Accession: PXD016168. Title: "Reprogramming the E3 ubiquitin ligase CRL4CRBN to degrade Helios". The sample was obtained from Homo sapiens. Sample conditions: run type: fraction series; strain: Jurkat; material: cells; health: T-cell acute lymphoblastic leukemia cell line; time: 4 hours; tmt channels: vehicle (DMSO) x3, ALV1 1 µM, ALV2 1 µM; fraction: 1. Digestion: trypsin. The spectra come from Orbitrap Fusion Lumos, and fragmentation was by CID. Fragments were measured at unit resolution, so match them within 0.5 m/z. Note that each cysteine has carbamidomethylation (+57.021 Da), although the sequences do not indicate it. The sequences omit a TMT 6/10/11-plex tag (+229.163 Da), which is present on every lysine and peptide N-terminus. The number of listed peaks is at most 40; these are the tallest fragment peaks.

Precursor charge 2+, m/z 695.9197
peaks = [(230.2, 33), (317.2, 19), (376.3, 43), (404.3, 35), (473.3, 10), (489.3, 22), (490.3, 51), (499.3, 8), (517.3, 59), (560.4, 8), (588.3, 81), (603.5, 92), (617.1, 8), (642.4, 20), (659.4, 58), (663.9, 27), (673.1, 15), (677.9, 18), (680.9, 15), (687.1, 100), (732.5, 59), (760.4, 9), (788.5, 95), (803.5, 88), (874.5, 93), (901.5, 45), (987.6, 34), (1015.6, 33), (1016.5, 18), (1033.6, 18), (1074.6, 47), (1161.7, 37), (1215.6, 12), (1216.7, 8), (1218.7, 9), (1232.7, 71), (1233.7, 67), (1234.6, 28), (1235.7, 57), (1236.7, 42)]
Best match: SSLAAELNK
Confidence in the match: near certain
PTMs: only the fixed ones
Error: +1.1 ppm
Share of listed intensity explained: 71%
Cleavages seen: 8 of 8
From protein: Cyclin-dependent kinase 13 (CDK13, Q14004)
Residues: 447-455
Residues whose order the peaks leave open: none
Labelled peaks: b1 at 317.2, y1 or a2 at 376.3, b2 at 404.3, y2-17 at 473.3, a3 at 489.3, y2 at 490.3, b3-18 at 499.3, b3 at 517.3, a4 at 560.4, b4 at 588.3, y3 at 603.5, b5-17 at 642.4, b5 at 659.4, precursor-18^2 at 687.1, y4 at 732.5, a6 at 760.4, b6 at 788.5, y5 at 803.5, y6 at 874.5, b7 at 901.5, y7 at 987.6, b8 at 1015.6, b8 13C at 1016.5, y8 at 1074.6